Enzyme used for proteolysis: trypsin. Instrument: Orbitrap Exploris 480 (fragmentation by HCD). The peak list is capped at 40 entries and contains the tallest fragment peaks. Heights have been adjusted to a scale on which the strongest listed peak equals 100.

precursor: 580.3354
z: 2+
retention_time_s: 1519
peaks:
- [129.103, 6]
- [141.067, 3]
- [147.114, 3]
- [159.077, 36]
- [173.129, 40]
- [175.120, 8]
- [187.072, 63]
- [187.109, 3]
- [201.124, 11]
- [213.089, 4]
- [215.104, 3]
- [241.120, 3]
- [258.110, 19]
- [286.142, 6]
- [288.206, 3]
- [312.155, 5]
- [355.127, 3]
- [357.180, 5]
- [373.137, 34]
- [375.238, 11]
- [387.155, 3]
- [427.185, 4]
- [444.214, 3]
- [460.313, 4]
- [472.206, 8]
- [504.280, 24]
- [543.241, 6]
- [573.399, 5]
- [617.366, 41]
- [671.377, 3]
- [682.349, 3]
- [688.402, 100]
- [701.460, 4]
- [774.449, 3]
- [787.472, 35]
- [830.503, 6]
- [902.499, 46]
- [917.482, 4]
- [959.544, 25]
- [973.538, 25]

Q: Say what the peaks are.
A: 147.114 -> y1 +K; 460.313 -> y4 +SIL; 573.399 -> y5 +L; 701.460 -> y6 +Q; 830.503 -> y7 +E; 959.544 -> y8 +E; 201.124 -> b2 +TV; 129.103 -> y1-H2O; 312.155 -> b3-H2O; 682.349 -> b6-H2O; 173.129 -> a2

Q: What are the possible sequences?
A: TVEEQLSILK
Probability: 99%
Probably mixed in: DAADVAIESIR, 2+, precursor 580.30. Ions: 175.120 -> y1; 187.072 -> b2; 258.110 -> b3; 288.206 -> y2; 373.137 -> b4; 375.238 -> y3; 472.206 -> b5; 504.280 -> y4; 543.241 -> b6; 617.366 -> y5; 688.402 -> y6; 787.472 -> y7; 902.499 -> y8; 973.538 -> y9